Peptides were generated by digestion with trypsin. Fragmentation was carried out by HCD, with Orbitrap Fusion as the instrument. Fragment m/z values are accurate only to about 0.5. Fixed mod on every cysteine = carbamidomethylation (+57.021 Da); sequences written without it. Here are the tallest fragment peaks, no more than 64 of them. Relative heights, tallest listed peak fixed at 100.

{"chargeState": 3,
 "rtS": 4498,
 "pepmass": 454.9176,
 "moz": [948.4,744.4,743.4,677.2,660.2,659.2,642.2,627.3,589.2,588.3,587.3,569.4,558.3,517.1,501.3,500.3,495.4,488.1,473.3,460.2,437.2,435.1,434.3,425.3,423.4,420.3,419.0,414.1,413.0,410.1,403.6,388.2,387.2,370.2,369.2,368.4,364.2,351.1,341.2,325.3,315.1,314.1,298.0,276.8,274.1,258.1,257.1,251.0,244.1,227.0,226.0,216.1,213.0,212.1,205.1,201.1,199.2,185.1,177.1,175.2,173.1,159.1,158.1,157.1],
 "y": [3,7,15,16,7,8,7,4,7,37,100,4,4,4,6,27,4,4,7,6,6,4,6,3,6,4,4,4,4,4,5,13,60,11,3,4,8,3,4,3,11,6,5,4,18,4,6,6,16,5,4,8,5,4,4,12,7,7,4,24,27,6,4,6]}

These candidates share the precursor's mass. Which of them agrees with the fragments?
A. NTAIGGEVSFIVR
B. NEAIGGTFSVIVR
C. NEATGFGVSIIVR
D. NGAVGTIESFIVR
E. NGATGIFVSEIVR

Option: C; peptide: NEATGFGVSIIVR. The counts of b and y ions that match are 5 for A, 5 for B, 11 for C, 4 for D and 4 for E.

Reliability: near certain
Peaks accounted for: y5 587.3; y3 387.2; y5+i 588.3; y4 500.3; y1 175.2; y2 274.1; b7 677.2; b2 244.1; y7 743.4; y3+i 388.2; y3-NH3 370.2; b3 315.1; a2 216.1; y7+i 744.4; b5 473.3; y2-NH3 257.1; y4+i 501.3; y1-H2O 157.1; b2-NH3 227.0; b2-H2O 226.0